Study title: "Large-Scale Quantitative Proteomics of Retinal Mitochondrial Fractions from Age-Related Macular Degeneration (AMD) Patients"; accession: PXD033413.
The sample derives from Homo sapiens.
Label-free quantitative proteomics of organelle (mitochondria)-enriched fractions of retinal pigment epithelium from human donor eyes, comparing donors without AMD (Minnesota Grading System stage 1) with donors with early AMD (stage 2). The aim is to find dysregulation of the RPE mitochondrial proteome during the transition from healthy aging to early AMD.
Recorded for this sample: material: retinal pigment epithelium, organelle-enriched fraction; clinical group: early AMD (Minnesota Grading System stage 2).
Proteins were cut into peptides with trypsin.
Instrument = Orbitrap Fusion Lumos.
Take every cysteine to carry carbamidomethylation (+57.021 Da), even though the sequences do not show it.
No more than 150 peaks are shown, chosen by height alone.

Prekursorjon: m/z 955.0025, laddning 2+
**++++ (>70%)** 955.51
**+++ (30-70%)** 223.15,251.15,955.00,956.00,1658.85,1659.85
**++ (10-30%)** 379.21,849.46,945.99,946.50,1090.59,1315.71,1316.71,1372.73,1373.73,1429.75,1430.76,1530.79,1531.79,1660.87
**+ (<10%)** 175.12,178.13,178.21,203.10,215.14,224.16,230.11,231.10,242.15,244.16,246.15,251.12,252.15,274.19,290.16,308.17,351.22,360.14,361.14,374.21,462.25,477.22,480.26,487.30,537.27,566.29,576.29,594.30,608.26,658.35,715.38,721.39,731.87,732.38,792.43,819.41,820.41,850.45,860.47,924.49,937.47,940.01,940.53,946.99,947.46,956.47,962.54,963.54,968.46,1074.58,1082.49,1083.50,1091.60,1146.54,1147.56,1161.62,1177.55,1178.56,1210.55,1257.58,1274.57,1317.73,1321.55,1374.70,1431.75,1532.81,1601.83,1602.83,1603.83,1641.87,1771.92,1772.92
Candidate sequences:
- HLGATGGPGAQLGASFLQAR - very high, 99%
Modified residues: none
Mass error: -3.2 ppm
Source protein: Ceroid-lipofuscinosis neuronal protein 6 (CLN6, Q9NWW5)
Precursor neutral mass: 1907.990 Da
Residues whose order the peaks leave open: P8-G9, S15-F16
Fragment assignments: 175.12 y1, 223.15 a2, 224.16 a2 isotope, 230.11 int GAT, 242.15 int QL, 246.15 y2, 251.15 b2, 252.15 b2 isotope, 290.16 b3-H2O, 308.17 b3, 351.22 a4, 374.21 y3, 379.21 b4, 462.25 b5-H2O, 480.26 b5, 487.30 y4, 537.27 b6, 576.29 b7-H2O, 594.30 b7, 658.35 y13++, 715.38 y15++, 721.39 y6, 792.43 y7, 819.41 b10, 820.41 b10 isotope, 849.46 y8, 850.45 y8 isotope, 945.99 precursor-H2O++, 946.50 precursor-NH3++, 946.99 precursor-NH3++ isotope, 947.46 b11, 955.00 precursor++, 955.51 precursor++ isotope, 962.54 y9, 963.54 y9 isotope, 1090.59 y10, 1091.60 y10 isotope, 1161.62 y11, 1315.71 y13, 1316.71 y13 isotope, 1372.73 y14, 1373.73 y14 isotope, 1429.75 y15, 1430.76 y15 isotope, 1431.75 y15 2nd isotope, 1530.79 y16, 1531.79 y16 isotope, 1532.81 y16 2nd isotope, 1601.83 y17, 1602.83 y17 isotope, 1603.83 y17 2nd isotope, 1658.85 y18, 1659.85 y18 isotope, 1660.87 y18 2nd isotope, 1771.92 y19, 1772.92 y19 isotope